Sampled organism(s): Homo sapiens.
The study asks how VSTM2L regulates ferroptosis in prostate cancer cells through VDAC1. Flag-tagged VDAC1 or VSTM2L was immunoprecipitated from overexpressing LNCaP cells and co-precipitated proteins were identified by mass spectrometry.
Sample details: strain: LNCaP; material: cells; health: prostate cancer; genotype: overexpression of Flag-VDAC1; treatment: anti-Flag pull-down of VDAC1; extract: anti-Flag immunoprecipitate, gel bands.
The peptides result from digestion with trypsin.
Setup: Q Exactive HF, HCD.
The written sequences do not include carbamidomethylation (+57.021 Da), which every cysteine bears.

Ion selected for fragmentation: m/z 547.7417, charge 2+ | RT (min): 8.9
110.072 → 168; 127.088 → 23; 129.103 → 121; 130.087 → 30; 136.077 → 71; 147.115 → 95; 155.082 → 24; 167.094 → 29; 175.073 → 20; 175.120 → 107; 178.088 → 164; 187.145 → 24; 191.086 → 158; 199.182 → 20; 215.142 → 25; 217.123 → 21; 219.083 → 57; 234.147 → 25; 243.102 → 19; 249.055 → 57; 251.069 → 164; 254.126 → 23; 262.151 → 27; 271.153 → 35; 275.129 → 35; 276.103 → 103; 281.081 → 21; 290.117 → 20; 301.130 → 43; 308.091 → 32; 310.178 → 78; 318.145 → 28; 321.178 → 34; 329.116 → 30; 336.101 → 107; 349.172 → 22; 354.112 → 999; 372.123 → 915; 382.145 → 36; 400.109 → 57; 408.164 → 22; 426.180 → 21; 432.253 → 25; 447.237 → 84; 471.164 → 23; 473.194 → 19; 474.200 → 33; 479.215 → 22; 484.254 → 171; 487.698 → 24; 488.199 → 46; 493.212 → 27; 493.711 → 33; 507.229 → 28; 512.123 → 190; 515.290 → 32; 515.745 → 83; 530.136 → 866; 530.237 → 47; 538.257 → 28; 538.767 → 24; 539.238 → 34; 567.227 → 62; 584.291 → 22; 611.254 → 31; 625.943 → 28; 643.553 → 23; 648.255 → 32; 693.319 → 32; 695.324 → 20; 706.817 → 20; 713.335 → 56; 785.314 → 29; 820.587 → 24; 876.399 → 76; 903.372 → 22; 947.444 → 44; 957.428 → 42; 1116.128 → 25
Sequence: M[Oxidation]AYEHHYK
Match confidence: very likely
Other contenders: -
Share of listed intensity explained: 21% | Measured neutral mass: 1093.469 Da | Peptide ends: one end was not made by the enzyme | Order taken from the database: none
Fragment annotation:
imm. H	110.072
a2	191.086
y1-H2O	129.103
y1	147.115
y3	447.237
precursor-CH4SO^2	515.745
y2	310.178
y6	876.399
imm. Y	136.077
b2	219.083
y5	713.335
y7	947.444
b3	382.145
precursor-NH3^2	539.238
b5	648.255
y1-NH3	130.087
b6	785.314
b3-CH4SO	318.145
b2-CH4SO	155.082
y4	584.291
y5-H2O	695.324